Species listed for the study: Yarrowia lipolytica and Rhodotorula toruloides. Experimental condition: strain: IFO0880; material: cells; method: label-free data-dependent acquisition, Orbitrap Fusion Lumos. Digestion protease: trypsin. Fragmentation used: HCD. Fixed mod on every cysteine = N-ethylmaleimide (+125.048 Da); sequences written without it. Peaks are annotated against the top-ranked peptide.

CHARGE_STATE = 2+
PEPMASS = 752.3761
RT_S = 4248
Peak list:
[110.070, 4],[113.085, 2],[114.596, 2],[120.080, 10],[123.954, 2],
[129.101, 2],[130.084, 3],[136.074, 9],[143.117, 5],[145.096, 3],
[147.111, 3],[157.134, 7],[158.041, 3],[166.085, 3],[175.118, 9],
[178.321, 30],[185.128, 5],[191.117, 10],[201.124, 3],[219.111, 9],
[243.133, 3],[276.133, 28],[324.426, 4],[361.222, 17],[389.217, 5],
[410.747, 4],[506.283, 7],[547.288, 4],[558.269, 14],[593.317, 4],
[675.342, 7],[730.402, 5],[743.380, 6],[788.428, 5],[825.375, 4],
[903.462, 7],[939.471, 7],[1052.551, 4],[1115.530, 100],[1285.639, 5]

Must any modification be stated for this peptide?
No reportable modification.

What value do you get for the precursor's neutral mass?
The neutral mass is 1502.738 Da, from (m/z − 1.00728) × 2.

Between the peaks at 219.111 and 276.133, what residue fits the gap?
The observed gap, 57.022, agrees with the residue mass of glycine (G), 57.021.

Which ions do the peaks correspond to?
imm F (120.08); internal IA-28 (157.13); y1 (175.12); internal IA (185.13); a2 (191.12); b2 (219.11); b3 (276.13); a4 (361.22); b4 (389.22); y10^2+ (558.27); y6 (675.34); prec-18^2+ (743.38); y7 (788.43); y8 (903.46); b11 (1115.53); y12 (1285.64)

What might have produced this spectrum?
1. AFGIPDDIASQVDR	near certain, 99%

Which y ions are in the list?
y1, y6, y7, y8, y10 and y12.

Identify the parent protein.
Fatty acid synthase subunit alpha (FAS1, A0A2Z6EZ44, Rhodotorula toruloides), residues 2249 to 2262 (other genes whose proteins hold it: 2).

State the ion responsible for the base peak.
At m/z 1115.530: b11, corresponding to the first 11 residues (AFGIPDDIASQ), charge 1+.